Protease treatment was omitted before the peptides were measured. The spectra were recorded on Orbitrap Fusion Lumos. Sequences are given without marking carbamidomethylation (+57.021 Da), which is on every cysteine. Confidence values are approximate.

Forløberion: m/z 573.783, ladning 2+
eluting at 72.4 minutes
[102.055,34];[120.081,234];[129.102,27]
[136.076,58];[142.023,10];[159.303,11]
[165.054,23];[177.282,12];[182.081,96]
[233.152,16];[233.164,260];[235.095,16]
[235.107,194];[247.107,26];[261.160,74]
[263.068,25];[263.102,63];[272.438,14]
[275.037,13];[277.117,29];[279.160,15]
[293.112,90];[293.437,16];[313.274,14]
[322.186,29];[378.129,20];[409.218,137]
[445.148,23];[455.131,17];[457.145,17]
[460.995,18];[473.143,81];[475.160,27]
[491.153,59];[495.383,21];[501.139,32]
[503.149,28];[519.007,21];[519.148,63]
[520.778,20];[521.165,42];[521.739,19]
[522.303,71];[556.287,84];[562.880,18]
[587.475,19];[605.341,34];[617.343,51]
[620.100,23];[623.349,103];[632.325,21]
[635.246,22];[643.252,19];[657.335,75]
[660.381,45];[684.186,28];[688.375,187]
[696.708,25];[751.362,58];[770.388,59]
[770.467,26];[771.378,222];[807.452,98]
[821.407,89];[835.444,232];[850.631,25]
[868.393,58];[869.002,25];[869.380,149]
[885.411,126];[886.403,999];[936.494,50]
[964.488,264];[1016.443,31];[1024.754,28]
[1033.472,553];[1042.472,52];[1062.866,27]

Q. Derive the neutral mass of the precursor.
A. 1145.551 Da [(m/z − 1.00728) × 2].

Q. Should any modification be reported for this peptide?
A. None to report.

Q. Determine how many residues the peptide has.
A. Its length is 9 residues.

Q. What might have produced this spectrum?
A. IFDNTFSRF
Confidence in the match: 99%
Not ruled out: n/a

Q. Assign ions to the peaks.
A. 120.08 (imm F), 233.16 (a(2)+), 235.11 (internal-FS), 261.16 (b(2)+), 322.19 (y(2)+), 409.22 (y(3)+), 556.29 (y(4)+), 657.34 (y(5)+), 771.38 (y(6)+), 868.39 (y(7)-H2O+), 869.38 (y(7)-NH3+), 886.40 (y(7)+), 1016.44 (y(8)-NH3+), 1033.47 (y(8)+)
Likely co-fragmented peptide: DFDM(+15.99)TLSRF [z=2] - 263.10 (b(2)+), 378.13 (b(3)+), 522.30 (y(4)+), 623.35 (y(5)+), 770.39 (y(6)+), 885.41 (y(7)+)